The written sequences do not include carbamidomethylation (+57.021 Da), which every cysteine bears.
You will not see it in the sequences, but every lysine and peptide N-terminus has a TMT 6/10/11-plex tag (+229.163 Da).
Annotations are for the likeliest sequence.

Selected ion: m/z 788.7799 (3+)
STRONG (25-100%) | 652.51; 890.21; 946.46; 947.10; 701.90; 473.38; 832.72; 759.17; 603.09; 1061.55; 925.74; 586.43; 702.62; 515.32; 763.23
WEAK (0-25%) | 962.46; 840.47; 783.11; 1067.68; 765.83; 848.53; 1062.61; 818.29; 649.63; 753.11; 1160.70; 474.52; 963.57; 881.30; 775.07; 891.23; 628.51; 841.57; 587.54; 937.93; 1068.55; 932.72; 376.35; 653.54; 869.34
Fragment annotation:
mz,ion
376.35,y1
473.38,y2
474.52,y2 isotope
515.32,b3
586.43,y3
587.54,y3 isotope
603.09,b9^2
628.51,b4
649.63,y9^2
652.51,b10^2
701.90,b11^2
759.17,b12^2
763.23,y11^2
783.11,precursor-H2O^3
832.72,b13^2
840.47,b6
841.57,b6 isotope
848.53,y5
869.34,y13^2
890.21,b14^2
925.74,y14^2
946.46,b15^2
962.46,y6
963.57,y6 isotope
1061.55,y7
1062.61,y7 isotope
1067.68,b8
1068.55,b8 isotope
1160.70,y8
Sequence: GLDIPDVQHVVNFDLPK, high, 99%
PTMs: only the fixed ones
Elemental formula: C103[13C]8H176N24[15N]2O30
Measured neutral mass: 2363.318 Da

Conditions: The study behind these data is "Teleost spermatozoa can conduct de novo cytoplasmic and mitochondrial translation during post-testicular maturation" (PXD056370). The sample was sourced from Sparus aurata. The proteins underwent trypsin digestion. Method used for fragmentation: CID. Expect fragment mass errors of up to 0.5 m/z.